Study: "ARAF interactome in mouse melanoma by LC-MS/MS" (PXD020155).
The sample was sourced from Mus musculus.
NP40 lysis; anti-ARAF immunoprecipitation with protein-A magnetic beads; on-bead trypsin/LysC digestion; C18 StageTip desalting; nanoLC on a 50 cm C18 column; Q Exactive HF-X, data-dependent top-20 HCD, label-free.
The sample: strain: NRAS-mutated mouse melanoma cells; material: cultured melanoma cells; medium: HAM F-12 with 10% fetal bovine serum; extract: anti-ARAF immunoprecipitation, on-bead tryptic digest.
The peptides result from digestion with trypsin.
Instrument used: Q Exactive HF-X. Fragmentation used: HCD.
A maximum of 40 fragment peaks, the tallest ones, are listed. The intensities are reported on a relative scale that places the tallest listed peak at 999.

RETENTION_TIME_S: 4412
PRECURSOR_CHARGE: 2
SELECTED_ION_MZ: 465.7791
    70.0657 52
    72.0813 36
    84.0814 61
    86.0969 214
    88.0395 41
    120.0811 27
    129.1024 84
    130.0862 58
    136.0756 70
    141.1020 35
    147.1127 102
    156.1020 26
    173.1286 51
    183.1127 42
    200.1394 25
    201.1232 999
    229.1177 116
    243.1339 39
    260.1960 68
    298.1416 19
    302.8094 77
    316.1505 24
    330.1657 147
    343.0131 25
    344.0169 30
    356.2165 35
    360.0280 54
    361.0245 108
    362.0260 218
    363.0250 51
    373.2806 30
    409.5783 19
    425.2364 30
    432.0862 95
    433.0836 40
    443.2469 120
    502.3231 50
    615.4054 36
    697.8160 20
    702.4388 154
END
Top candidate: DLSLELIK
Posterior probability: 0.99
Also possible: none in contention
Modifications: none
Calculated monoisotopic mass: 929.5433 Da
Share of listed intensity explained: 68%
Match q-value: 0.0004
Organism: Mus musculus
Neutral mass: 929.544 Da
Order not shown by the fragments: D1-L2
Explained peaks:
201.1232	a2
86.0969	Imm-L/I
702.4388	y6
330.1657	SLE internal
443.2469	LSLE internal
229.1177	b2
147.1127	y1
129.1024	y1-H2O
260.1960	y2
84.0814	Imm-K-NH3
130.0862	y1-NH3
502.3231	y4
88.0395	a1
243.1339	LE internal
615.4054	y5
356.2165	LEL internal
373.2806	y3
316.1505	b3
298.1416	b3-H2O